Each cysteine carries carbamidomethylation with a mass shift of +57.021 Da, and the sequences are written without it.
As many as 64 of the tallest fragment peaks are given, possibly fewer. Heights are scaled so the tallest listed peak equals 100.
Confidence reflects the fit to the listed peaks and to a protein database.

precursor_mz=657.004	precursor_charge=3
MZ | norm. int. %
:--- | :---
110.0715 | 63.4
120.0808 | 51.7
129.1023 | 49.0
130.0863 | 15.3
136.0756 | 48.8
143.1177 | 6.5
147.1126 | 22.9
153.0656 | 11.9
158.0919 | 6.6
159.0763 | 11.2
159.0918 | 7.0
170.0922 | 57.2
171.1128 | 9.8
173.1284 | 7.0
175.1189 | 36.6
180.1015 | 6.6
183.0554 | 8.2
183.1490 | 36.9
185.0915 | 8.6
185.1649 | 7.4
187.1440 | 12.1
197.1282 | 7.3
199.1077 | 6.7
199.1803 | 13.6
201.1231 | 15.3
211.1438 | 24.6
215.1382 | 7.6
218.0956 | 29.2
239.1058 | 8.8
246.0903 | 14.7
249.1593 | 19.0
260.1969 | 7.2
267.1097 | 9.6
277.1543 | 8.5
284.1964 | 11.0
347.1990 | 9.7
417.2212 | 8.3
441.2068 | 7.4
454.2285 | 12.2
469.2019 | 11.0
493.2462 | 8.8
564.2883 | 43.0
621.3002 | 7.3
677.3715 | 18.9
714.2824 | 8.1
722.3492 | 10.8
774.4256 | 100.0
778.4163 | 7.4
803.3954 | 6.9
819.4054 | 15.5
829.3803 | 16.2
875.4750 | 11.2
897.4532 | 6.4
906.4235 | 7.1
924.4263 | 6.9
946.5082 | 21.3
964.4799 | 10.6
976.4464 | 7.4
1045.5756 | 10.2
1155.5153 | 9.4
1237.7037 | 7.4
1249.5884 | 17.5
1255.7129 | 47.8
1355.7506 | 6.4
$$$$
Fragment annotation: y1 +R 175.1189, y3 +QN 417.2212, y4 +F 564.2883, y5 +L 677.3715, y6 +P 774.4256, y7 +T 875.4750, y8 +A 946.5082, y9 +V 1045.5756, y11 +PL 1255.7129, b2 +NM 246.0903, b6 714.2824, b8 +PL 924.4263, y1-NH3 158.0919, y11-H2O 1237.7037, a2 218.0956, internal-VA-CO 143.1177, internal-VA 171.1128, internal-PL-CO 183.1490, internal-TP 199.1077, internal-PL 211.1438, internal-EH 267.1097, internal-LVA 284.1964, internal-TTEH 469.2019, Imm-H 110.0715, Imm-F 120.0808
Likeliest peptide: NMTTEHPLVATPLFQNR (99%)
Molecular formula: C86H137N25O26S
Calculated monoisotopic mass: 1967.9887 Da
Matched intensity: 53%
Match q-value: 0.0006
Neutral mass: 1967.990 Da
Order not fixed by the main ion series: N1-M2, T3-H6, P7-L8, Q15-N16

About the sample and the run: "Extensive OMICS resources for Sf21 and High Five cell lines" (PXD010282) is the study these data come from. Species in the dataset: Spodoptera frugiperda and Trichoplusia ni. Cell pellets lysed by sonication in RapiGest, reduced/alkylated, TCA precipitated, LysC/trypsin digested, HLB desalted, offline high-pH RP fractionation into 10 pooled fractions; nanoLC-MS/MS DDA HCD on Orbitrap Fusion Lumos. Conditions of this sample: strain: Sf21; material: cells; extract: tryptic peptides, high pH reversed-phase prefractionated; method: MaxQuant Andromeda peak list, HCD FTMS. The digesting enzyme was trypsin. The peak lists were processed by MaxQuant, which moves fragments of known charge to their 1+ m/z.